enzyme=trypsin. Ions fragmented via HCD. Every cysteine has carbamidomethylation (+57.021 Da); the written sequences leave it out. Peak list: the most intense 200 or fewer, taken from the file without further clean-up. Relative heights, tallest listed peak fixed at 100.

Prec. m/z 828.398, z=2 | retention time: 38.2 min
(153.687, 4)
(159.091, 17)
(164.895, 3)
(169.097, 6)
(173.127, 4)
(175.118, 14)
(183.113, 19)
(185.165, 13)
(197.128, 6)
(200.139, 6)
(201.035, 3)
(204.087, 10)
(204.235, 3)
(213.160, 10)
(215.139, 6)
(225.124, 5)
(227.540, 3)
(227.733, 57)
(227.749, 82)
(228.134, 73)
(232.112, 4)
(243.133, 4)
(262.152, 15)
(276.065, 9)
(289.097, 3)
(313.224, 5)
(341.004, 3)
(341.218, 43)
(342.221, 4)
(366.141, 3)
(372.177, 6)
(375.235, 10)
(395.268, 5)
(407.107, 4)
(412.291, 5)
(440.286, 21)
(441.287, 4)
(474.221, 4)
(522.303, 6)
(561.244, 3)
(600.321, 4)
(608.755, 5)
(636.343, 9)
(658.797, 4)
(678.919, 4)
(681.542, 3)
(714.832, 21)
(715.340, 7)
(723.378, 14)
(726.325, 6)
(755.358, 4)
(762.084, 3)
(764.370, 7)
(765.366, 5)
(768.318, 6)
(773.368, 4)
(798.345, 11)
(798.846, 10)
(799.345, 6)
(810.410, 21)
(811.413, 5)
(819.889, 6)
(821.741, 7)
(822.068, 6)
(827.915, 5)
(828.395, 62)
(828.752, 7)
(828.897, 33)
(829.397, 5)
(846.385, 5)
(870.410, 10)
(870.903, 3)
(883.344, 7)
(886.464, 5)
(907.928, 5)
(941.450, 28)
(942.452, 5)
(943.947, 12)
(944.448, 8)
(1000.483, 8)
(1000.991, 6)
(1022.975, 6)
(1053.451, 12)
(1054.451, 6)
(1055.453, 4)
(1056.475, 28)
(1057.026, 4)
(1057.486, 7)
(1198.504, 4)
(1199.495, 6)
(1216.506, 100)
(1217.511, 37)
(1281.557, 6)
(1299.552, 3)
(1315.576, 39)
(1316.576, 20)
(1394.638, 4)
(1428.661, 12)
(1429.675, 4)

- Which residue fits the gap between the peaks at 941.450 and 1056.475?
  Between the peaks lies a gap of 115.025, matching aspartate (D), for which the residue mass is 115.027.

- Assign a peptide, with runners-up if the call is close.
  GAVLVCDMSSNFLSR (almost certain, 99%)

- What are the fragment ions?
  y1 175.118
VL-28 internal 185.165
a3 200.139
VL internal 213.160
b3 228.134
y2 262.152
CD internal 276.065
a4 313.224
b4 341.218
b4 13C 342.221
y3 375.235
CDM internal 407.107
a5 412.291
b5 440.286
b5 13C 441.287
y4 522.303
b6 600.321
y10^2+ 608.755
y5 636.343
y12^2+ 714.832
y12^2+ 13C 715.340
y6 723.378
y13-18^2+ 755.358
y13^2+ 764.370
y7 810.410
y7 13C 811.413
precursor-17^2+ 819.889
precursor^2+ 828.395
precursor^2+ 13C 828.897
precursor^2+ 13C2 829.397
b8 846.385
y8 941.450
y8 13C 942.452
y9 1056.475
y9 13C 1057.486
y10-18 1198.504
y10 1216.506
y10 13C 1217.511
b12 1281.557
y11 1315.576
y11 13C 1316.576
b13 1394.638
y12 1428.661
y12 13C 1429.675

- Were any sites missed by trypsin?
  No site was missed.

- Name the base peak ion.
  Assignment for m/z 1216.506: y10, i.e. the last 10 residues (CDMSSNFLSR), charge 1+.